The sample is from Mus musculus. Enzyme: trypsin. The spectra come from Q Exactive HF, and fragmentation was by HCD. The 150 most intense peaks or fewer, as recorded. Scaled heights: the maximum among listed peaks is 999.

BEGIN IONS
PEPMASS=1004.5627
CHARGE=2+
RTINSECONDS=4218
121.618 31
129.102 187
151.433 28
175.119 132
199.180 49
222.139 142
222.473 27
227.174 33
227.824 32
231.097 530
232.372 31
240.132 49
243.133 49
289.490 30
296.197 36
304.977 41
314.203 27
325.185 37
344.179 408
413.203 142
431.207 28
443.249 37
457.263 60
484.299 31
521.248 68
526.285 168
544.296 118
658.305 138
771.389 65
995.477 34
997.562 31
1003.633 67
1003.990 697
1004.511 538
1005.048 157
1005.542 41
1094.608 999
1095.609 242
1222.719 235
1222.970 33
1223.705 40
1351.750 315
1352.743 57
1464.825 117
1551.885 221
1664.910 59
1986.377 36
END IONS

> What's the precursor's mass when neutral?
Take the m/z, subtract 1.00728, multiply what remains by 2, and you get 2007.111 Da.

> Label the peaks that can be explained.
175.119 y1 +R
521.248 y5
658.305 y6 +H
771.389 y7 +L
997.562 y9 +LL
1094.608 y10 +P
1222.719 y11 +K
1351.750 y12 +E
1464.825 y13 +L
231.097 b2 +TE
344.179 b3 +I
457.263 b4 +L
544.296 b5 +S
526.285 b5-18
199.180 int IL-28
227.174 int IL
243.133 int EI
443.249 int EILS
1095.609 y10+i
1352.743 y12+i

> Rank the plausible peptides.
TEILSLEKPLLLHTGMGR - confident, 99%

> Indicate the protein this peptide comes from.
NIF3-like protein 1 (Nif3l1, Q9EQ80), residues 234 to 251 (other genes whose proteins hold it: 1).